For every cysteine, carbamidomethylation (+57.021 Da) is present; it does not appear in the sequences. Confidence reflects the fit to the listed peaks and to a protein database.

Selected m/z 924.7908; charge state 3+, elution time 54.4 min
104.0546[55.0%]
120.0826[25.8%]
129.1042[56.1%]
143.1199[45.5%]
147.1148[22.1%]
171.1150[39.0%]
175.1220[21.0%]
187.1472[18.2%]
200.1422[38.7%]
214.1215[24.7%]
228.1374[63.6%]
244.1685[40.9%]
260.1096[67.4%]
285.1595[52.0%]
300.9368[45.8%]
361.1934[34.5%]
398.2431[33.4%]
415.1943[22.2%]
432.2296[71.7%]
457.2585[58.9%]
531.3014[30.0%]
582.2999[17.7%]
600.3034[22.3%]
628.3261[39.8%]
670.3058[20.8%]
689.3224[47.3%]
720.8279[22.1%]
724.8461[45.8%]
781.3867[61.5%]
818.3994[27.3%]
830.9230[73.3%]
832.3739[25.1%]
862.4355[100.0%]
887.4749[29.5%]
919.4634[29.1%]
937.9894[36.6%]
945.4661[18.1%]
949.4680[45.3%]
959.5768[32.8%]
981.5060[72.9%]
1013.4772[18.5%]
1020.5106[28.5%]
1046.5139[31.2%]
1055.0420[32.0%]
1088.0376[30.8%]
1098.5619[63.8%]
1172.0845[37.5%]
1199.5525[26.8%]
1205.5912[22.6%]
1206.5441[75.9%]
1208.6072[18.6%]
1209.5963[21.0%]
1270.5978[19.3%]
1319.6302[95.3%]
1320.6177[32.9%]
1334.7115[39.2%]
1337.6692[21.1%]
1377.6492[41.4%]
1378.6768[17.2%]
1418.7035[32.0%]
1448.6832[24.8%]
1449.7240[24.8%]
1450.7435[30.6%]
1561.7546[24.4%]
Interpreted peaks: y1 (175.1220); y4 (457.2585); y6 (628.3261); y8 (862.4355); y9 (949.4680); y10 (1020.5106); y12 (1205.5912); y13 (1320.6177); y14 (1377.6492); y14++ (689.3224); y15 (1448.6832); y15++ (724.8461); y16 (1561.7546); y16++ (781.3867); y17++ (830.9230); y18++ (887.4749); y19++ (937.9894); y20++ (981.5060); y21++ (1055.0420); y22++ (1098.5619); y23++ (1172.0845); b2 (171.1150); b13-NH3 (1378.6768); a2 (143.1199); int(MQ) (260.1096); imm. M (104.0546); imm. F (120.0826)
Candidate: GIMQM(ox)SFSTIVLAGDNAASPHGNPGQR
Conf.: fairly high
Other possibilities: GIM(ox)QMSFSTIVLAGDNAASPHGNPGQR [very low]
PTMs: oxidation on M5 | Calculated mass: 2771.3119 Da | Precursor mass error: +13.9 ppm | Matched intensity: 49% | Protein match: Xaa-Pro peptidase family protein (RAK27_06800, A0AAW9K7V1) | Location: 187-213 | Residues whose order the peaks leave open: G1-I2, M3-Q4, N16-A17, P20-H21, G22-N23, P24-Q26

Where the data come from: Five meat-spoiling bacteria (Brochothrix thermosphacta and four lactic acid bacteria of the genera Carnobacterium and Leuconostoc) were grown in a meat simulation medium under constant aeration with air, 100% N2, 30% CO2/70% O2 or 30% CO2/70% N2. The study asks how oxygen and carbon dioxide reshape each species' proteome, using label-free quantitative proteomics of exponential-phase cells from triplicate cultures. Sample details: material: bacterial cells; medium: meat simulation medium; time: exponential growth phase. Enzymatic digestion was performed using trypsin. Instrument used: Q Exactive HF-X. Fragmentation used: HCD.